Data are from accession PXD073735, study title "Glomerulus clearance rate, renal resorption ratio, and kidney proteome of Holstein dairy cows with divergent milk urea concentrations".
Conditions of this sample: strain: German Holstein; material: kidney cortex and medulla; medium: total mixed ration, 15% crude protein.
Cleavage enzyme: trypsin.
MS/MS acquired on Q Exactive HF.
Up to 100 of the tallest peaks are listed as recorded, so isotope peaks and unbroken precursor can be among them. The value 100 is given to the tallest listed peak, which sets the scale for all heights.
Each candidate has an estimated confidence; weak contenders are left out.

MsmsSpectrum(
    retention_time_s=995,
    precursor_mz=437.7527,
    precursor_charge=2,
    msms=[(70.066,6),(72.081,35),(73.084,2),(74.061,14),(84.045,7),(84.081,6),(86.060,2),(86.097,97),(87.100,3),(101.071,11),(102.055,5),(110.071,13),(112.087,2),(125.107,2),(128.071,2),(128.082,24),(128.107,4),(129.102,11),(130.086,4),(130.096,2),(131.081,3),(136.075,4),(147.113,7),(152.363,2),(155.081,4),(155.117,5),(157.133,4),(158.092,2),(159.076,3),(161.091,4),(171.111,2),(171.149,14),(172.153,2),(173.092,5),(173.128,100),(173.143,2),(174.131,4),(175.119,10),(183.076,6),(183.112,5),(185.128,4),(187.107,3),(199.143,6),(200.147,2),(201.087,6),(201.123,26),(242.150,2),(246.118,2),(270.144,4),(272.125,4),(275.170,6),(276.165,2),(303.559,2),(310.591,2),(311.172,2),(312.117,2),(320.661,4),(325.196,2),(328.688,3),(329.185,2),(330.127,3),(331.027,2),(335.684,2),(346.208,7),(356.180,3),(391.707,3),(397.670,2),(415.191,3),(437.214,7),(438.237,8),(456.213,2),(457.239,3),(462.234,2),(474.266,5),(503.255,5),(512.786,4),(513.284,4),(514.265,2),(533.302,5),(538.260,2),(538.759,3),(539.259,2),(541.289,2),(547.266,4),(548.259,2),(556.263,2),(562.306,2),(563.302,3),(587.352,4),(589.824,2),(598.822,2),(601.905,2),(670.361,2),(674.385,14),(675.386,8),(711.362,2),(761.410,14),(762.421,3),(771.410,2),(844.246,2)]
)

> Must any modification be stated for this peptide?
Nope.

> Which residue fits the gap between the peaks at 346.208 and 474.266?
Gap of 128.058 observed, consistent with residue mass 128.059 for glutamine (Q).

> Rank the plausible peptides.
  LSSLQAGAK | confident

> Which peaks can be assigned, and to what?
- 147.113: y1
- 275.170: y3
- 346.208: y4
- 474.266: y5
- 587.352: y6
- 674.385: y7
- 761.410: y8
- 201.123: b2
- 129.102: y1-H2O
- 130.086: y1-NH3
- 329.185: y4-NH3
- 457.239: y5-NH3
- 328.688: y7-H2O^2
- 183.112: b2-H2O
- 270.144: b3-H2O
- 711.362: b8-NH3
- 173.128: a2
- 242.150: internal LQ
- 84.045: imm Q-NH3
- 84.081: imm K-NH3
- 86.097: imm L/I
- 101.071: imm Q
- 87.100: imm L/I M+1
- 174.131: a2 M+1
- 675.386: y7 M+1

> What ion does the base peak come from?
The m/z 173.128 peak is a2, meaning the first 2 residues (LS), charge 1+, minus CO.

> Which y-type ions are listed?
y1, y3, y4, y5, y6, y7 and y8.

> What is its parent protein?
Transcobalamin-2 (TCN2, Q9XSC9), residues 60 to 68.

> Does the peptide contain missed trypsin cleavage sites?
Zero missed sites.